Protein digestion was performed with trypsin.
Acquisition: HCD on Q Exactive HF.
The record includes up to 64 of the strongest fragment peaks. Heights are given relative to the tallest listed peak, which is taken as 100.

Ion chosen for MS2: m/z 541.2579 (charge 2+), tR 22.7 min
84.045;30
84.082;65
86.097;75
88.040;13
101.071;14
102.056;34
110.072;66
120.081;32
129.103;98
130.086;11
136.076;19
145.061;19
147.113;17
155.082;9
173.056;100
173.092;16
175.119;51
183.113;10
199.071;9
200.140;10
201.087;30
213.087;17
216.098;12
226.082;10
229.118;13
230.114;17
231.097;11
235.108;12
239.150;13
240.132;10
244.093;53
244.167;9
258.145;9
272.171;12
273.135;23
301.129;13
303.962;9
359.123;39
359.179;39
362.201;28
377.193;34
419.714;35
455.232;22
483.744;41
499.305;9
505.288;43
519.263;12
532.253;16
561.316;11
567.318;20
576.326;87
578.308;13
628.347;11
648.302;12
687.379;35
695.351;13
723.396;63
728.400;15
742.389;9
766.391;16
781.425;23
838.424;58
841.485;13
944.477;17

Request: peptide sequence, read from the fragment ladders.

The neutral mass calculated from the precursor m/z 541.2579 and charge 2+ is 1080.501 Da.

With water plus a proton (19.018) as the starting point, the y ladder from the C-terminus reads:
y1 175.119: +156.101 = R
y? 377.193: +202.074 = a gap that may be A + M, or D + S (this step gives no order)
y? 505.288: +128.095 = K
y? 576.326: +71.038 = A
y? 723.396: +147.070 = F
y? 838.424: +115.028 = D
Difference between MH+ and the last y ion: 243.08 = a gap that may be D + Q, or E + N, or G + W (this step gives no order)

Stepping through the b ions from the N-terminus, beginning from a proton (1.007):
b2 173.056: +172.049 = a gap that may be D + G (this step gives no order)
b3 244.093: +71.037 = A
b4 359.123: +115.030 = D

That gives <172.049>ADFAK<202.074>R; these steps do not settle the rest.

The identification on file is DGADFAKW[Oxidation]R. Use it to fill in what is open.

The gap of 172.049 is DG, calculated 172.048.
The gap of 202.074 is W[Oxidation], calculated 202.074.
Its calculated mass is 1080.499 Da, and the precursor gives 1080.501.

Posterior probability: 90%
Labelled peaks:
mz,ion
84.082,imm(K-NH3)
88.040,a1
120.081,imm(F)
145.061,a2
173.056,b2
175.119,y1
200.140,AK internal
216.098,a3
226.082,b3-H2O
244.093,b3
359.123,b4
362.201,y5^2
377.193,y2
419.714,y6^2
455.232,y7^2
483.744,y8^2
505.288,y3
532.253,precursor-H2O^2
576.326,y4
723.396,y5
838.424,y6